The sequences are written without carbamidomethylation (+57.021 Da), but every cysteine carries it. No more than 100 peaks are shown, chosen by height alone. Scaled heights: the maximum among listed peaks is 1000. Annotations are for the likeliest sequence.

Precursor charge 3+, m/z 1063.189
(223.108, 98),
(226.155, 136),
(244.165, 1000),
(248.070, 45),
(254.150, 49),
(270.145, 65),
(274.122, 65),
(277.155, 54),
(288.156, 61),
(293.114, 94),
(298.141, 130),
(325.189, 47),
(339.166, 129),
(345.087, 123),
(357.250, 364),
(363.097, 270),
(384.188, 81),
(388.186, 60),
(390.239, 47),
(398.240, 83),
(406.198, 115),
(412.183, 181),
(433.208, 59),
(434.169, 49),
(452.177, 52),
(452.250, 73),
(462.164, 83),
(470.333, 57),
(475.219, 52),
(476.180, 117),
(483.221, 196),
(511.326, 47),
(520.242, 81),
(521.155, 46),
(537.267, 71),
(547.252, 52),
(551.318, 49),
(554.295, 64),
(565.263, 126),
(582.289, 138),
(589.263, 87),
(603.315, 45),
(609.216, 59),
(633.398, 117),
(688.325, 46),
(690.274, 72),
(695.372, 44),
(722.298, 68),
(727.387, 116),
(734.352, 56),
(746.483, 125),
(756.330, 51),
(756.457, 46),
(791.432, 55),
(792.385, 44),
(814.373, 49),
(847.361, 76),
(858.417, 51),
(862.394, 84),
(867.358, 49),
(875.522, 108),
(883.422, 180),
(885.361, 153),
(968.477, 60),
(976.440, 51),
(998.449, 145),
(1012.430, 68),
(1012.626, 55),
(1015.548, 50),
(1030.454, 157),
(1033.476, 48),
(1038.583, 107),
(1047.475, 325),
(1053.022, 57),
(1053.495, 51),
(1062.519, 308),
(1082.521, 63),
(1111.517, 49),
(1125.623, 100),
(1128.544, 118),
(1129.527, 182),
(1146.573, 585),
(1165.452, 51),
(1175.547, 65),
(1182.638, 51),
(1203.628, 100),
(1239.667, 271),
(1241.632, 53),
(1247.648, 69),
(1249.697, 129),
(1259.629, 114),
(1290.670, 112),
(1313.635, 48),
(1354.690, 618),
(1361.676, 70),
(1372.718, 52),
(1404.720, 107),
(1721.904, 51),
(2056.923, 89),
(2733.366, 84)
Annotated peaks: y2-H2O = 226.155, y2 = 244.165, internal CS = 248.070, b3-H2O = 270.145, internal LC = 274.122, internal LY = 277.155, b3 = 288.156, internal YE = 293.114, internal PAE = 298.141, internal CSD-H2O = 345.087, y3 = 357.250, internal CSD = 363.097, internal YEL-H2O = 388.186, internal LYI = 390.239, internal NAVL = 398.240, internal YEL = 406.198, internal NPAE = 412.183, b4-H2O = 433.208, internal CSDV = 462.164, y4 = 470.333, internal LCSD = 476.180, internal PAENA = 483.221, a5 = 537.267, b5-H2O = 547.252, b5 = 565.263, internal PAENAV = 582.289, y5 = 633.398, y13^2 = 727.387, y6 = 746.483, b8 = 862.394, y7 = 875.522, b9 = 976.440, b10-NH3 = 1030.454, y8 = 1038.583, b10 = 1047.475, y9 = 1125.623, b11-H2O = 1128.544, b11-NH3 = 1129.527, y10 = 1182.638, y11 = 1239.667, b12-H2O = 1241.632, b12 = 1259.629, y12 = 1354.690, b13 = 1372.718
Suggested sequence: SLSYNPAENAVLLCSDVDGGSYELYIIPK 0.99
Mods: only the fixed ones | Theoretical neutral mass: 3186.5431 Da | Matched intensity: 58% | Cleavages seen: 19 of 28 | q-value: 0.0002 | Source protein: Coatomer subunit alpha (LOC112279039, A0A2K1L2U3) | Neutral mass: 3186.545 Da | Stretches of unproven order: S1-S3, Y4-N5, P6-E8, V11-L12, C14-D16, P28-K29

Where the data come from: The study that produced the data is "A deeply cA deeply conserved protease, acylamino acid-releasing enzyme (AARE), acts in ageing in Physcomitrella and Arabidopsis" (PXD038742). Sample conditions: organism: Physcomitrella patens. Peptides were produced with trypsin as the protease. Recorded on Q Exactive.